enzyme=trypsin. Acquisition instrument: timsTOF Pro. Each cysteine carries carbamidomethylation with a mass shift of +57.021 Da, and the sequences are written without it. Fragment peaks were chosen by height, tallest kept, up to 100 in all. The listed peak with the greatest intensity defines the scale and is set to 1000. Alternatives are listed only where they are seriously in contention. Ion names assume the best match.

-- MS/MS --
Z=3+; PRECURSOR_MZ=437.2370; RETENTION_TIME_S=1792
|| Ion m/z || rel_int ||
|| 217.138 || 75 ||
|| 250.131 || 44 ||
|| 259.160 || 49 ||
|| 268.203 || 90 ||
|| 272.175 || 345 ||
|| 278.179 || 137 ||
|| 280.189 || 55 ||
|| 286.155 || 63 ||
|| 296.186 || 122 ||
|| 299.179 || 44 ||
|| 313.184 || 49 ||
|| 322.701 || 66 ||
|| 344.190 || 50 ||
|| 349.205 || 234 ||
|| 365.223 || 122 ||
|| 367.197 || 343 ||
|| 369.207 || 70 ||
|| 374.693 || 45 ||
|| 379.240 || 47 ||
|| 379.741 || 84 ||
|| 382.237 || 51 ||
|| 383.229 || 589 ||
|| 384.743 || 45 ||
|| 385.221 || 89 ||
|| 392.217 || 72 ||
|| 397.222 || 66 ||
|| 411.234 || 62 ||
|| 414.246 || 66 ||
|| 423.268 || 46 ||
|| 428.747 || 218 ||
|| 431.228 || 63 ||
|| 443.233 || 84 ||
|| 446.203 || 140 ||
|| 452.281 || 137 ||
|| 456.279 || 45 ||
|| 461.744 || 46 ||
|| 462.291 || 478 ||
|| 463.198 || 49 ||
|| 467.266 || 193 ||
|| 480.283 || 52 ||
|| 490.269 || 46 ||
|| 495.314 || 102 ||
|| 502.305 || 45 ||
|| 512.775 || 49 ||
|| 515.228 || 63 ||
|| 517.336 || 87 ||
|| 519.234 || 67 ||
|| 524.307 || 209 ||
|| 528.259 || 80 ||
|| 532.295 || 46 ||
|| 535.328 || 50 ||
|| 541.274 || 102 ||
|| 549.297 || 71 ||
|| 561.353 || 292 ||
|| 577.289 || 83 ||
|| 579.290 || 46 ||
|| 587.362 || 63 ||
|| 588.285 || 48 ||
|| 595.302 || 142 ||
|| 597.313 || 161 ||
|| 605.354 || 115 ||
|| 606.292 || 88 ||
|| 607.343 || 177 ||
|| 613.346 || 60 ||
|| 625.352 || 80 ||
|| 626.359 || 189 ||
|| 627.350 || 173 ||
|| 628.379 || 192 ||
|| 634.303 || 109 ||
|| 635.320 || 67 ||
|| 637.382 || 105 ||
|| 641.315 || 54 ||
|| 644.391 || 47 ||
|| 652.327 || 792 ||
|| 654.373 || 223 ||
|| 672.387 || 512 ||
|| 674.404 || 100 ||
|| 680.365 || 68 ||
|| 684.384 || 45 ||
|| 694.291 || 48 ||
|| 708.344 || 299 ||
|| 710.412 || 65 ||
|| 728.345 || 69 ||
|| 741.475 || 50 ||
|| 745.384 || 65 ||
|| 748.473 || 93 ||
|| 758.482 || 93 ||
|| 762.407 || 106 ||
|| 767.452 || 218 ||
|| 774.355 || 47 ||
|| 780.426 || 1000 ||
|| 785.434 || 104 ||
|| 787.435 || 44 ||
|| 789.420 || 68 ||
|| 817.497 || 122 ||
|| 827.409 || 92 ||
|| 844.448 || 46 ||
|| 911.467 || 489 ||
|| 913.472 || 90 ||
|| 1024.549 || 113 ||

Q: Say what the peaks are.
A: y3 +YGK at 367.197; y5 +EV at 595.302; y6 +G at 652.327; y7 +K at 780.426; y8 +M at 911.467; y9 +I at 1024.549; y9++ at 512.775; b2 +VW at 286.155; b7 at 844.448; y5-H2O at 577.289; y7-H2O at 762.407; y10-NH3++ at 597.313; b7-NH3 at 827.409; prec-H2O+++ at 431.228; internal-MKGE at 446.203

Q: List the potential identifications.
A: {"VWIMKGEVYGK": "confident, 99%"}

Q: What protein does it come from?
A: Small ribosomal subunit protein uS3 (rpsC, A5FMZ4), residues 199 to 209.

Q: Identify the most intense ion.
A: Ion y7 is the peak at m/z 780.426: the last 7 residues (KGEVYGK), charge 1+.

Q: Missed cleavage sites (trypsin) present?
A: Yes; the enzyme missed 1, after K5.